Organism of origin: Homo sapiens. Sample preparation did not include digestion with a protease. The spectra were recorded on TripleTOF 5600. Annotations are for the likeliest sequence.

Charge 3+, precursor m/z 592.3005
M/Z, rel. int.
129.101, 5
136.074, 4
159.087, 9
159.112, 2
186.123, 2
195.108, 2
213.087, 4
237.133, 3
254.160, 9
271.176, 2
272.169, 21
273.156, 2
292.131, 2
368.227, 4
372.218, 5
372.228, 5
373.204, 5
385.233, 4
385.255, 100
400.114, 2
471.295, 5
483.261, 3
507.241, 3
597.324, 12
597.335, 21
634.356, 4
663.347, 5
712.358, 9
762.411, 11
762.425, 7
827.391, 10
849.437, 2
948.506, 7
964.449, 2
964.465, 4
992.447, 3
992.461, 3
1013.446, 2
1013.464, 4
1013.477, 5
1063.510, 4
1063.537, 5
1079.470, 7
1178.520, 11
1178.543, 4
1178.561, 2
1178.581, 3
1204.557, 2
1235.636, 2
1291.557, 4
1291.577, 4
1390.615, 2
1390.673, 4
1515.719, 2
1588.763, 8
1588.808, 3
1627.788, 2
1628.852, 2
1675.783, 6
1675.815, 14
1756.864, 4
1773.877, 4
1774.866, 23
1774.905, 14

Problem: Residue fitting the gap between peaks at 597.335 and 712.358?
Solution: Here the gap is 115.023, a match for aspartate (D) with its residue mass of 115.027.

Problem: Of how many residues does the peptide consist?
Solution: 15 residues in total.

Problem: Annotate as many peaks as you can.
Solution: y3 +PRL 385.255; y5 +PD 597.335; y6 +D 712.358; y7 +D 827.391; y8 +W 1013.464; y8²⁺ 507.241; y13 1588.763; y14 +S 1675.815; b4 372.228; b5 +V 471.295; b6 +Y 634.356; b7 +Q 762.411; b8 +W 948.506; b9 +D 1063.510; b10 +D 1178.543; b12 +PD 1390.615; y2-NH3 271.176; y3-NH3 368.227; y4-NH3 483.261; b7-NH3²⁺ 373.204; a2 159.112; precursor 1774.866; int(GK) 186.123; int(DP) 213.087; int(PR) 254.160; int(SGK) 273.156; int(YQ) 292.131; imm(Y) 136.074

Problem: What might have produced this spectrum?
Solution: VSGKVYQWDDPDPRL - very strong

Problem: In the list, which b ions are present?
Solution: b4, b5, b6, b7, b8, b9, b10 and b12.